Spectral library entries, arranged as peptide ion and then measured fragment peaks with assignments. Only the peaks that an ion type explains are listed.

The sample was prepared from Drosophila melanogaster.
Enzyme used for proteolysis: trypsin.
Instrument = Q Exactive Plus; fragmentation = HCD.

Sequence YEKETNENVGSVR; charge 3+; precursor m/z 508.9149
112.087 5 imm. R-NH3
136.076 61 imm. Y
175.119 29 y1+
226.082 5 int. NE-H2O
244.092 5 int. NE
259.159 5 y5++
265.118 21 a2+
293.113 12 b2+
361.219 14 y3+
374.661 5 b6-NH3++
401.215 6 y4-NH3+
418.241 100 y4+
447.698 6 b7++
496.201 5 b8-NH3++
504.717 12 b8++
517.310 27 y5+
608.302 9 y11-NH3++
616.817 10 y11++
631.353 17 y6+
743.369 7 y7-NH3+
894.386 8 b7+
991.405 7 b8-NH3+
1008.428 6 b8+
Certainty: confident

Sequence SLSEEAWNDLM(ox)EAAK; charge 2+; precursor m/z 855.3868
129.103 29 y1-H2O+
147.113 41 y1+
159.092 15 imm. W
173.129 80 a2+
201.124 50 b2+
218.150 26 y2+
270.145 19 b3-H2O+
288.156 17 b3+
289.187 13 y3+
346.124 45 int. SEE
399.188 21 b4-H2O+
417.161 22 int. SEEA
418.230 19 y4+
528.231 15 b5-H2O+
546.241 13 b5+
565.265 20 y5+
599.268 23 b6-H2O+
617.278 12 b6+
678.349 21 y6+
793.378 30 y7+
843.422 22 y8-CH4SO+
907.419 91 y8+
1029.501 29 y9-CH4SO+
1093.498 100 y9+
1164.534 67 y10+
1229.579 14 y11-CH4SO+
1293.581 32 y11+
1509.649 22 y13+
Certainty: confident

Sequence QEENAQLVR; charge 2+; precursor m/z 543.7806
84.045 23 imm. E-H2O
86.097 42 imm. L/I
101.071 21 a1+
102.055 16 imm. E
175.119 55 y1+
230.114 7 a2+
240.098 15 b2-H2O+
241.082 15 b2-NH3+
274.188 10 y2+
387.272 8 y3+
515.331 14 y4+
534.775 100 precursor-H2O++
555.203 11 b5-NH3+
586.367 15 y5+
700.413 13 y6+
829.454 28 y7+
Certainty: confident

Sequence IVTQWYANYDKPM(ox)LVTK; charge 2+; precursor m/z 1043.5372
147.113 23 y1+
159.092 12 imm. W
185.165 45 a2+
213.160 71 b2+
230.114 65 int. TQ
248.161 67 y2+
314.207 17 b3+
347.229 23 y3+
416.194 29 int. TQW
424.255 19 b4-H2O+
442.266 28 b4+
460.312 9 y4+
515.262 9 int. VTQW
579.255 11 int. TQWY
600.350 22 a5+
611.320 10 b5-NH3+
628.347 45 b5+
640.403 35 y6-CH4SO+
704.402 92 y6+
768.495 16 y7-CH4SO+
773.394 12 b6-H2O+
791.409 40 b6+
822.910 19 y13++
832.497 42 y7+
862.444 14 b7+
878.424 16 y14-NH3++
886.939 24 y14++
905.459 16 y15-CH4SO++
905.965 25 y15-CH4SO++ isotope
937.462 67 y15++
947.527 33 y8+
976.491 12 b8+
1011.538 100 precursor-CH4SO++
1034.527 12 precursor-H2O++
1035.030 31 precursor-NH3++
1046.584 11 y9-CH4SO+
1110.590 27 y9+
1139.547 9 b9+
1140.553 12 b9+ isotope
1160.625 16 y10-CH4SO+
1224.630 43 y10+
1231.669 32 y11-CH4SO+
1295.672 75 y11+
1394.735 45 y12-CH4SO+
1441.703 12 y12-NH3+
1458.729 99 y12+
1580.816 24 y13-CH4SO+
1626.769 10 b13+
1644.805 45 y13+
Certainty: confident